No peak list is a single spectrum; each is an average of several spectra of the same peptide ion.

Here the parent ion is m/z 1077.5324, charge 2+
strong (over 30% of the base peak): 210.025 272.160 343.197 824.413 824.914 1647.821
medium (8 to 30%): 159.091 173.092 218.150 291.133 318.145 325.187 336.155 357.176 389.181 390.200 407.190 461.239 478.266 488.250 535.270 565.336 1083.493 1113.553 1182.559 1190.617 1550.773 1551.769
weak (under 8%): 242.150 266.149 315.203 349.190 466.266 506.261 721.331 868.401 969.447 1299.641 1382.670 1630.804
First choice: TAVAYPPASLVN[+0.9840]TFGEWMAK
Reliability: very high
Mods: deamidation on N12
Chemical formula: C100H148N22O29S
Calculated monoisotopic mass: 2153.0503 Da
Matched intensity: 35%
Bond coverage: 10 of 19
Protein match: 2,3-bisphosphoglycerate-independent phosphoglycerate mutase (gpmI, P37689)
Position in protein: 304-323
Organism: Escherichia coli
Peak identities: 159.091 immonium W, 173.092 b2, 218.150 y2, 242.150 int. AVA, 266.149 int. PPA, 272.160 b3, 315.203 a4, 325.187 b4-H2O, 343.197 b4, 349.190 y3, 466.266 int. PPASL, 478.266 a5, 488.250 b5-H2O, 506.261 b5, 535.270 y4, 565.336 int. PPASLV, 721.331 y6, 868.401 y7, 969.447 y8, 1630.804 y15-H2O

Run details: The sample comes from Escherichia coli. Which fragmentation method? HCD.